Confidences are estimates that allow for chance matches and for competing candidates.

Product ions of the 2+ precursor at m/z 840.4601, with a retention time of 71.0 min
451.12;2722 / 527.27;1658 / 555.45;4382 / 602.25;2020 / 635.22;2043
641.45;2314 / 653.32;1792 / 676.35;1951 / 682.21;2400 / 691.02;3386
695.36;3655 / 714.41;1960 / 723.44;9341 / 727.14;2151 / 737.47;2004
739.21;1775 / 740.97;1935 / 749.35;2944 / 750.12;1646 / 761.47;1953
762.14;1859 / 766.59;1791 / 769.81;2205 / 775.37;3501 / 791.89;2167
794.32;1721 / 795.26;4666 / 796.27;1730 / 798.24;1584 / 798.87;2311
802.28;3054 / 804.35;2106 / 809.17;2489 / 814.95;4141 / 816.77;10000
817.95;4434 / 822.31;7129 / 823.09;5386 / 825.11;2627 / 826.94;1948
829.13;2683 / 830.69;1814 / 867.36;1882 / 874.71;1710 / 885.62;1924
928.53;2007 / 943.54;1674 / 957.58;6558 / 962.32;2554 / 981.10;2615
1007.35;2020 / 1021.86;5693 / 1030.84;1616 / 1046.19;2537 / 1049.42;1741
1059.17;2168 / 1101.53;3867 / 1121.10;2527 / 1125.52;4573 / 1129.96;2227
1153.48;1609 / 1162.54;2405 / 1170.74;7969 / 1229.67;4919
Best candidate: SVLRVPAPPSPQPATY
Posterior probability: 0.90
Modifications: none | Theoretical neutral mass: 1678.9043 Da | Mass error: +0.8 ppm | Cleavages seen: 6 of 15 | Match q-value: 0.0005 | Stretches of unproven order: S1-L3, R4-V5, P6-A7, P8-S10, P13-Y16
Fragment annotation:
451.12;2722 (y4) / 527.27;1658 (a5) / 555.45;4382 (b5) / 602.25;2020 (none) / 635.22;2043 (b6-NH3)
641.45;2314 (none) / 653.32;1792 (none) / 676.35;1951 (y6) / 682.21;2400 (none) / 691.02;3386 (y13^2)
695.36;3655 (none) / 714.41;1960 (none) / 723.44;9341 (b7) / 727.14;2151 (none) / 737.47;2004 (none)
739.21;1775 (none) / 740.97;1935 (none) / 749.35;2944 (none) / 750.12;1646 (none) / 761.47;1953 (none)
762.14;1859 (none) / 766.59;1791 (none) / 769.81;2205 (none) / 775.37;3501 (none) / 791.89;2167 (none)
794.32;1721 (none) / 795.26;4666 (none) / 796.27;1730 (none) / 798.24;1584 (none) / 798.87;2311 (none)
802.28;3054 (none) / 804.35;2106 (none) / 809.17;2489 (none) / 814.95;4141 (none) / 816.77;10000 (none)
817.95;4434 (none) / 822.31;7129 (none) / 823.09;5386 (none) / 825.11;2627 (none) / 826.94;1948 (none)
829.13;2683 (none) / 830.69;1814 (none) / 867.36;1882 (none) / 874.71;1710 (none) / 885.62;1924 (none)
928.53;2007 (none) / 943.54;1674 (none) / 957.58;6558 (y9) / 962.32;2554 (none) / 981.10;2615 (none)
1007.35;2020 (none) / 1021.86;5693 (none) / 1030.84;1616 (none) / 1046.19;2537 (none) / 1049.42;1741 (none)
1059.17;2168 (none) / 1101.53;3867 (b11) / 1121.10;2527 (none) / 1125.52;4573 (y11) / 1129.96;2227 (none)
1153.48;1609 (none) / 1162.54;2405 (none) / 1170.74;7969 (none) / 1229.67;4919 (b12)

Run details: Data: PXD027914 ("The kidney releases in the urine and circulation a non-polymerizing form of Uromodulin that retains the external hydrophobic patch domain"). Origin (species): Homo sapiens. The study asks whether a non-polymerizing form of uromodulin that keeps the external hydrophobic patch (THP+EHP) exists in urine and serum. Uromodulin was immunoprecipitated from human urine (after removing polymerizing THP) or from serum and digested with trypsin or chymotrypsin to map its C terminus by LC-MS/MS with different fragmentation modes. Conditions of this sample: method: Orbitrap Fusion Lumos, chymotrypsin digest, CID. Protease used: chymotrypsin. The experiment used CID for fragmentation. Fragment masses are of low resolution, good to about 0.5 m/z.